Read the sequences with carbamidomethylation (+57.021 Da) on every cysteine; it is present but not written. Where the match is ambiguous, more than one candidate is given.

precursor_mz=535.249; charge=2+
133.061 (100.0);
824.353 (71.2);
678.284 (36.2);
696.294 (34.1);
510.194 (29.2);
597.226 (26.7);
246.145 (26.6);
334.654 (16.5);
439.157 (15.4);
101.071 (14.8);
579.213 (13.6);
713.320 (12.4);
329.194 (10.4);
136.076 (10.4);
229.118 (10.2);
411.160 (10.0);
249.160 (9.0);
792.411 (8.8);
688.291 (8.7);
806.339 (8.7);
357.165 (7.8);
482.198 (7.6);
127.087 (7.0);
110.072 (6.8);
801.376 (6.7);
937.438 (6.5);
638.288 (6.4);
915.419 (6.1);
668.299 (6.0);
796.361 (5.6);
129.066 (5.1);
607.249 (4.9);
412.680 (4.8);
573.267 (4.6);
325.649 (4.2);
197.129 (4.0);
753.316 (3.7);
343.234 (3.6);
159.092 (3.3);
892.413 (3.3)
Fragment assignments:
  329.19 y3
  573.27 y5
  688.29 y6
  801.38 y7
  915.42 y8
  127.09 a2
Peptide candidates:
  GPNLDEDGPR, probability 0.90
Mods: none
Elemental formula: C43H68N14O18
Share of listed intensity explained: 8%
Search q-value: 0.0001
Residues the ladder does not order: G1-P2, E6-D7, G8-R10

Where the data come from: The proteins had been digested by trypsin. Peptide fragmentation: HCD.